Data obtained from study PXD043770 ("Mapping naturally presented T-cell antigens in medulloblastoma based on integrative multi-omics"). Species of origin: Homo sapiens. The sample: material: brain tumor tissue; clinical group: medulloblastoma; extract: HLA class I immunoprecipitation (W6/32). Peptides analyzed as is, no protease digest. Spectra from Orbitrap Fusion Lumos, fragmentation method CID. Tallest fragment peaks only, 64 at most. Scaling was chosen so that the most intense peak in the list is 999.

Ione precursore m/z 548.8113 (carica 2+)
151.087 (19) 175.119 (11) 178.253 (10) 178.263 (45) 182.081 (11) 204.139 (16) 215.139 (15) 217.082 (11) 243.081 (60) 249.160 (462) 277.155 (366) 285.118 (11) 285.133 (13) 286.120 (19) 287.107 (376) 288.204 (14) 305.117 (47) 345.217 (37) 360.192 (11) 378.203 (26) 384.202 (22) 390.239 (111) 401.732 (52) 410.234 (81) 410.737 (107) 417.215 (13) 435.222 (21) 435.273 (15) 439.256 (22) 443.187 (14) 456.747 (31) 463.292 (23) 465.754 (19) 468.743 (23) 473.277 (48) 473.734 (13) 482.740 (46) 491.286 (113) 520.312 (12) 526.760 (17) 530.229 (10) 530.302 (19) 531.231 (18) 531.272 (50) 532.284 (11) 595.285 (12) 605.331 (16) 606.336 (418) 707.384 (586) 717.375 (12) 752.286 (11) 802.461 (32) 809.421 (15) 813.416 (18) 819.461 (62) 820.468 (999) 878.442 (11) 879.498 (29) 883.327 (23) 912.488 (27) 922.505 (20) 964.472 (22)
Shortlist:
  YIITGGGFLR - firm, 99%
Calculated mass: 1095.6077 Da
Error: +0.3 ppm
Share of listed intensity explained: 72%
Cleavages seen: 7 of 9
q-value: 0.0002
Species: Homo sapiens
Neutral mass: 1095.608 Da
Labelled peaks: y1 175.119; y2 288.204; y3 435.273; y6 606.336; y7 707.384; y8 820.468; y8++ 410.737; b2 277.155; b3 390.239; b4 491.286; b6 605.331; b8 809.421; b9 922.505; y5-NH3 532.284; y8-H2O 802.461; y8-H2O++ 401.732; b4-H2O 473.277; b5-H2O 530.302; a2 249.160; a4 463.292; int. IT 215.139